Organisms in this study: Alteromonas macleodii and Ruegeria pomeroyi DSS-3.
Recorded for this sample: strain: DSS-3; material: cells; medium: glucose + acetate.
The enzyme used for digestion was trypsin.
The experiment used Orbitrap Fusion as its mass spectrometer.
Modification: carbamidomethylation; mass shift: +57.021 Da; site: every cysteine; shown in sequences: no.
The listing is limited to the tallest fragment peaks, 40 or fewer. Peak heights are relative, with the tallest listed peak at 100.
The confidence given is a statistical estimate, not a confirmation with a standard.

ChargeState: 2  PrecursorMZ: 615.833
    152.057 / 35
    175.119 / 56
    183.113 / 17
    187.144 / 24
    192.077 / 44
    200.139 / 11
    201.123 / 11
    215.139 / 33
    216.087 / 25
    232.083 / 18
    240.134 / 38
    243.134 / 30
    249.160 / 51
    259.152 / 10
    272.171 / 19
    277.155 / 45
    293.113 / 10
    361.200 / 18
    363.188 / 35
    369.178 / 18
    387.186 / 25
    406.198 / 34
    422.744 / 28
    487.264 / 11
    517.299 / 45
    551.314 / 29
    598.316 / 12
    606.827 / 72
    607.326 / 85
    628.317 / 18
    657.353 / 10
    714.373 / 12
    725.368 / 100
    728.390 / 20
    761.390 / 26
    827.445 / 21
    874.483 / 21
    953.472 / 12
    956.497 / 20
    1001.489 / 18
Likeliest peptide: EKEVIDRWR, near certain, 99%
Formula: C54H87N17O16 | Explained intensity: 43% | Bonds covered: 6 of 8 | Order taken from the database: V4-D6
Ions assigned: {"y_1": 175.119, "b_2-H2O": 240.134, "y_2": 361.200, "b_3-H2O": 369.178, "b_3": 387.186, "y_6++": 422.744, "y_7++": 487.264, "y_3": 517.299, "y_8++": 551.314, "precursor-H2O++": 606.827, "precursor-NH3++": 607.326, "b_6": 714.373, "y_5-NH3": 728.390, "y_6-NH3": 827.445, "y_7-NH3": 956.497}